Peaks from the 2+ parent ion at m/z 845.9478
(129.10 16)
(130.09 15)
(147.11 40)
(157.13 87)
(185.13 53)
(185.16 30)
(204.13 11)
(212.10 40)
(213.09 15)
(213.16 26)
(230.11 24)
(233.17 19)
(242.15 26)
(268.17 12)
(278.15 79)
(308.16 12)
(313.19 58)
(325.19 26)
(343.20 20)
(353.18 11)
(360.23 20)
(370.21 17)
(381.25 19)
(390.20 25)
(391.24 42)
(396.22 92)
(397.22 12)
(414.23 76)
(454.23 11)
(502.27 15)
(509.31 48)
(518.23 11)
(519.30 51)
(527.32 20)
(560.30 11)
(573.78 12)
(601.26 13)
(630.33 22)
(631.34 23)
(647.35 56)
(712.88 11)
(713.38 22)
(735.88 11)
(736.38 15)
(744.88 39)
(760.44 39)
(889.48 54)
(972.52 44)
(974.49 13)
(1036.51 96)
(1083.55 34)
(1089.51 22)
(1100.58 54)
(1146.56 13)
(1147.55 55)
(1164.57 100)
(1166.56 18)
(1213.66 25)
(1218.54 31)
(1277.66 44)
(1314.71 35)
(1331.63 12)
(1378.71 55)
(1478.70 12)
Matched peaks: 147.11 y1+ +K; 278.15 y2+ +M; 391.24 y3+ +I; 519.30 y4+ +Q; 647.35 y5+ +Q; 760.44 y6+ +L; 889.48 y7+ +E; 1036.51 y8+ +M[Oxidation]; 1164.57 y9+ +Q; 1277.66 y10+ +L; 1378.71 y11+ +T; 185.13 b2+ +AI; 313.19 b3+ +Q; 414.23 b4+ +T; 527.32 b5+ +L; 129.10 y1-H2O+; 130.09 y1-NH3+; 502.27 y4-NH3+; 630.33 y5-NH3+; 972.52 y8-CH4SO+; 1100.58 y9-CH4SO+; 1146.56 y9-H2O+; 1147.55 y9-NH3+; 573.78 y9-H2O++; 1213.66 y10-CH4SO+; 1314.71 y11-CH4SO+; 744.88 y12-H2O++; 396.22 b4-H2O+; 509.31 b5-H2O+; 157.13 a2+; 212.10 int QT-H2O; 230.11 int QT; 242.15 int IQ; 325.19 int IQT-H2O; 343.20 int IQT; 370.21 int LQQ; 518.23 int LQM[Oxidation]E
Proposed peptide: AIQTLQM[Oxidation]ELQQIMK
Assignment confidence: 0.99
PTMs: oxidation on M7 | Chemical formula: C72H127N19O23S2 | Calculated monoisotopic mass: 1689.8794 Da | Matched intensity: 77% | Backbone bonds with an ion: 12 of 13 | Neutral mass: 1689.881 Da | Residues whose order the peaks leave open: A1-I2
Probably mixed in: VIFLEDDDIAAVADGK [z=2] - 204.13 y2+; 213.16 b2+; 360.23 b3+; 560.30 y6+; 631.34 y7+; 1089.51 y11+; 1218.54 y12+; 1331.63 y13+; 1478.70 y14+

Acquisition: Sample origin: Homo sapiens. Proteins were cut into peptides with trypsin. Fragmentation method: HCD.